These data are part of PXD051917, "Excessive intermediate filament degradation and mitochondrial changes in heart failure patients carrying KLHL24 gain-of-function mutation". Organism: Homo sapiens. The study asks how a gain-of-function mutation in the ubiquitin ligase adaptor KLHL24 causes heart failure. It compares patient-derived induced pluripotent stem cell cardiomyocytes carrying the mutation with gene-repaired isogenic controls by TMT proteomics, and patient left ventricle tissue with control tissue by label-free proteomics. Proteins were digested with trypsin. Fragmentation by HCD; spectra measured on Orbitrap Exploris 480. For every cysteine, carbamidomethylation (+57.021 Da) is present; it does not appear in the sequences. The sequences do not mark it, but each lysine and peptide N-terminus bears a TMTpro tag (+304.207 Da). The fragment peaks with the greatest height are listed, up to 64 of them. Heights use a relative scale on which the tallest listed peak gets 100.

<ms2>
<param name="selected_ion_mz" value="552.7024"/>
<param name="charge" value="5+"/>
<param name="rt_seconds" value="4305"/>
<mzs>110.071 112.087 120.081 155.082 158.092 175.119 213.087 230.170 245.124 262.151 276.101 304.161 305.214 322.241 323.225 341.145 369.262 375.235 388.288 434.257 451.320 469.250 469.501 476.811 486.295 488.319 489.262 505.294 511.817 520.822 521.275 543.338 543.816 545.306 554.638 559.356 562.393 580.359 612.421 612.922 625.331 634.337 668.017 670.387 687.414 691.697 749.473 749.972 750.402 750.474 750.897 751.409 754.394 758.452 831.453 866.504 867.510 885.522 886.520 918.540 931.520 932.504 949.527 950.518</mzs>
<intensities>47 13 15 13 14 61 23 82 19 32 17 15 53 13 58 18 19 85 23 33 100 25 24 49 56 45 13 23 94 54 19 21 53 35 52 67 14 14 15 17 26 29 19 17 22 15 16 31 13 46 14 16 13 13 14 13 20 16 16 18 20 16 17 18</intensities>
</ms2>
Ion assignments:
175.119: y1 +R
262.151: y2 +S
375.235: y3 +L
488.319: y4 +I
559.356: y5 +A
687.414: y6 +Q
758.452: y7 +A
434.257: b1 +E
505.294: b2 +A
634.337: b3 +E
831.453: b9^2
554.638: b9^3
625.331: b11^3 +PD
668.017: b12^3 +Q
691.697: b13^3 +A
158.092: y1-NH3
245.124: y2-NH3
670.387: y6-NH3
341.145: int(PDQ)
110.071: imm(H)
112.087: imm(R-NH3)
305.214: tag ion
Candidate sequences:
- EAEKLESEHPDQAQAILSR	confident, 99%
Chemical formula: C106[13C]14H197N29[15N]4O40
Calculated mass: 2758.4747 Da
Mass error: +0.3 ppm
Cleavages seen: 12 of 18
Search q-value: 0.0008